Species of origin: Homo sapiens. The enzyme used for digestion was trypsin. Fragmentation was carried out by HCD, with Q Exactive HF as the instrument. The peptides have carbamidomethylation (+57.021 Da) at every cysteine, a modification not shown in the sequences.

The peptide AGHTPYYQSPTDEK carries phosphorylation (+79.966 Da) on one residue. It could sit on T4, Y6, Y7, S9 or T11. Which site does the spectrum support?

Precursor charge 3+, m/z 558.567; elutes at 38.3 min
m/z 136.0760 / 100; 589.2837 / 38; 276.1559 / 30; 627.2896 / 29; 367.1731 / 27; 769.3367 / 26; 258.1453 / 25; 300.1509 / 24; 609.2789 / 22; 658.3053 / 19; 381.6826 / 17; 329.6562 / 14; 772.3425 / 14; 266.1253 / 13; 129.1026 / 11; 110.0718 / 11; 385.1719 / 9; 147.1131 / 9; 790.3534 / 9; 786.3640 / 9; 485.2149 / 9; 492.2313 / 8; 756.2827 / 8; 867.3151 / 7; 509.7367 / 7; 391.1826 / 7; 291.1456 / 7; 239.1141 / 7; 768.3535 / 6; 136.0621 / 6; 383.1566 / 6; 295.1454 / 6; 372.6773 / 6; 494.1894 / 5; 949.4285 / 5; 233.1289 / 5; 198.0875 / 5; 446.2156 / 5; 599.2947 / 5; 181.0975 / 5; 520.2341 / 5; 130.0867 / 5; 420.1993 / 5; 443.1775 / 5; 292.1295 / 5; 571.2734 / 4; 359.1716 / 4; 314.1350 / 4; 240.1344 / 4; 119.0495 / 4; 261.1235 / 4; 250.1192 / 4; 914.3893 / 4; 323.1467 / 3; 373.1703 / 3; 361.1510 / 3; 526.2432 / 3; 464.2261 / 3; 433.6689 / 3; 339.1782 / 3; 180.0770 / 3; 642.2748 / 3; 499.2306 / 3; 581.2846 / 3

Compatible with y(6) at 756.2827 and b(7) at 790.3534: S9. Not compatible: Y7. Compatible with y(5)++ at 295.1454, y(4) at 492.2313 and y(5) at 589.2837: S9. Not compatible: T11. What is seen for b(6) at 627.2896, y(6) at 756.2827 and b(7) at 790.3534 fits S9 and does not fit Y6. site: S9 | peptide: AGHTPYYQS[+79.9663]PTDEK.

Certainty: 0.99
Peak annotations:
ion	m/z
imm H	110.0718
y(1)-H2O	129.1026
y(1)-NH3	130.0867
imm Y	136.0760
y(1)	147.1131
int(PY-CO)	233.1289
int(HT)	239.1141
y(2)-H2O	258.1453
int(PY)	261.1235
b(3)	266.1253
y(2)	276.1559
int(YQ)	292.1295
y(5)++	295.1454
int(PTD)	314.1350
y(6)-H3PO4++	329.6562
a(4)	339.1782
b(4)	367.1731
y(3)-H2O	373.1703
y(3)	391.1826
y(7)-H2O++	433.6689
int(PTDE)	443.1775
b(5)-H2O	446.2156
b(5)	464.2261
y(4)	492.2313
int(HTPY)	499.2306
y(5)-H2O	571.2734
y(5)	589.2837
a(6)	599.2947
b(6)-H2O	609.2789
b(6)	627.2896
y(6)-H3PO4	658.3053
y(6)	756.2827
b(7)-H2O	772.3425
y(7)-H3PO4	786.3640
b(7)	790.3534
y(7)-NH3	867.3151
y(8)-H3PO4	949.4285